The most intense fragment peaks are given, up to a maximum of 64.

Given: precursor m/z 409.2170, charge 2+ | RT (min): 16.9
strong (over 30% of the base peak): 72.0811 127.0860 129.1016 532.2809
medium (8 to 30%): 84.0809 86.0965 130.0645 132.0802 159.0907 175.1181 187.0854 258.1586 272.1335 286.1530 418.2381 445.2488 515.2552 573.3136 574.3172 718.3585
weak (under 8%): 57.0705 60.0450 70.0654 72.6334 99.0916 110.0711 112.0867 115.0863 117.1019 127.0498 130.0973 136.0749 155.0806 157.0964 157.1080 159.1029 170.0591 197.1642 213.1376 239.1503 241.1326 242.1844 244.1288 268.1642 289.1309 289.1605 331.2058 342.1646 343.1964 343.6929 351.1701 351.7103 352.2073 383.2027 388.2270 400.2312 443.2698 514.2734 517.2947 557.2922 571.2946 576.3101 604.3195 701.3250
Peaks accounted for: 60.0450: S immonium, 72.0811: V immonium, 112.0867: R-NH3 immonium, 129.1016: int. GV-CO, 157.0964: int. GV, 159.0907: W immonium, 244.1288: int. SGV, 258.1586: a2+, 272.1335: y2-NH3+, 286.1530: b2+, 289.1605: y2+, 351.1701: y6-NH3++, 388.2270: y3+, 445.2488: y4+, 514.2734: y5-H2O+, 515.2552: y5-NH3+, 532.2809: y5+, 701.3250: y6-NH3+, 718.3585: y6+
Possible sequences: {"VWSGVRN": 0.99}
Mods: none
Calculated mass: 816.4242 Da
Mass error: -5.9 ppm
Intensity explained: 53%
Cleavages seen: 5 of 6
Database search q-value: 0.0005
Protein match: Putative ferredoxin-like protein YfhL (yfhL, A0A0K2GAZ5)
Location: 109-115

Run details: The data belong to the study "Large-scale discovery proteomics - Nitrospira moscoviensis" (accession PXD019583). The sample was prepared from Nitrospira moscoviensis. Proteins were cut into peptides with trypsin. The instrument in this experiment was Q Exactive.